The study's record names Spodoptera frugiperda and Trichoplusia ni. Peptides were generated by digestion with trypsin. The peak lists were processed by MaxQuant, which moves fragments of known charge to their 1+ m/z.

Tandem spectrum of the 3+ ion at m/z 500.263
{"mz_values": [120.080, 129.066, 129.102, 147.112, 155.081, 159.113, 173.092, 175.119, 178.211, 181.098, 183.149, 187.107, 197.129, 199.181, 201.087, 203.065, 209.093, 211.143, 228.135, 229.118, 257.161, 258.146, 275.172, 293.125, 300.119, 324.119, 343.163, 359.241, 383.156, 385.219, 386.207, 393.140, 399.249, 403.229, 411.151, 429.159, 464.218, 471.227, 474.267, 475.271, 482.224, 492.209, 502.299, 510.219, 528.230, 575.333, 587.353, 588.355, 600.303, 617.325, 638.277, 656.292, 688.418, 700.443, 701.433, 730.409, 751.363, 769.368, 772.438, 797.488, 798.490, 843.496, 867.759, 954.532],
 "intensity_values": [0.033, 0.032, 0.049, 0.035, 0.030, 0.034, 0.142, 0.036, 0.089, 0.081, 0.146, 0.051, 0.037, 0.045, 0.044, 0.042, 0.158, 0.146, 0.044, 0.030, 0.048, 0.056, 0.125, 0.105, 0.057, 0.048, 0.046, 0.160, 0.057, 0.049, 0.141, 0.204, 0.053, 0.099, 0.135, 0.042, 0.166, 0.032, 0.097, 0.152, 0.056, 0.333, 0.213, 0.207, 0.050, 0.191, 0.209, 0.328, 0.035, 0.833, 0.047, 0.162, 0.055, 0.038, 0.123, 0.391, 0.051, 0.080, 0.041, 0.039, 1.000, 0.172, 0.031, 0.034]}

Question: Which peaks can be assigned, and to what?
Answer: 129.102 is y1-H2O+ | 147.112 is y1+ | 209.093 is b2-H2O+ | 257.161 is y2-H2O+ | 258.146 is y2-NH3+ | 275.172 is y2+ | 300.119 is internal PDS | 324.119 is b3-H2O+ | 343.163 is internal DVQ | 385.219 is y3-H2O+ | 386.207 is y3-NH3+ | 403.229 is y3+ | 411.151 is b4-H2O+ | 429.159 is b4+ | 502.299 is y4+ | 510.219 is b5-H2O+ | 528.230 is b5+ | 600.303 is y5-NH3+ | 617.325 is y5+ | 638.277 is b6-H2O+ | 656.292 is b6+ | 730.409 is y6+ | 751.363 is b7-H2O+ | 769.368 is b7+ | 843.496 is y7+ | 954.532 is y8-NH3+

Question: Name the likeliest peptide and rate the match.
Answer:
#1 EPDSVQLLDVQQK 0.99

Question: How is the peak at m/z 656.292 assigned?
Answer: m/z 656.292: b6+, the first 6 residues (EPDSVQ), charge 1+.

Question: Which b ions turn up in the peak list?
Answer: b4, b5, b6 and b7.